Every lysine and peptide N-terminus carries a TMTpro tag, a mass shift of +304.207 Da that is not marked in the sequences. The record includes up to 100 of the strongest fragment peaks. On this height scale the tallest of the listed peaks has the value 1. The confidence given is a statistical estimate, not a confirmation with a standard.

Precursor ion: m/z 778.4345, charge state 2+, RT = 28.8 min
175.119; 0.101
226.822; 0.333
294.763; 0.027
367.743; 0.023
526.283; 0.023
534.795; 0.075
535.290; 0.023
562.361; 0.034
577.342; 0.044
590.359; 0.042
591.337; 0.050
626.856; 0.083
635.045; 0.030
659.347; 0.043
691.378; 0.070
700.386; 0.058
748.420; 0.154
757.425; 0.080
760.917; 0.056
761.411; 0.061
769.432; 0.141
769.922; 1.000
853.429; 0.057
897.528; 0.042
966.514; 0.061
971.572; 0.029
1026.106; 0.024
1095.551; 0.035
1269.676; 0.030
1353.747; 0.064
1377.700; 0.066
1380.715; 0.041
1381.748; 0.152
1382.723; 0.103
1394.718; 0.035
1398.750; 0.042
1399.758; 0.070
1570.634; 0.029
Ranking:
1. REIGHGNLAER [almost certain, 99%]
Modified residues: only the fixed ones; Monoisotopic mass: 1554.8551 Da; Precursor error: -0.4 ppm; Matched intensity: 60%; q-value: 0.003; Source protein: Polyribonucleotide nucleotidyltransferase (pnp, Q6MMS2); Protein positions: 402-412; Neutral mass: 1554.854 Da; Residues whose order the peaks leave open: G4-H5, G6-N7
Peak assignments:
ion	m/z
y1	175.119
b7-NH3(2+)	526.283
b7(2+)	534.795
a2	562.361
b2	590.359
b8(2+)	591.337
b9(2+)	626.856
y6	659.347
b10(2+)	691.378
p-H2O(2+)	769.432
p-NH3(2+)	769.922
y8	853.429
b5	897.528
y9	966.514
y10	1095.551
a10	1353.747
b10	1381.748

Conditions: Taxon: Bdellovibrio bacteriovorus HD100. Proteolysis was carried out with trypsin. The measurements were made on Orbitrap Fusion Lumos.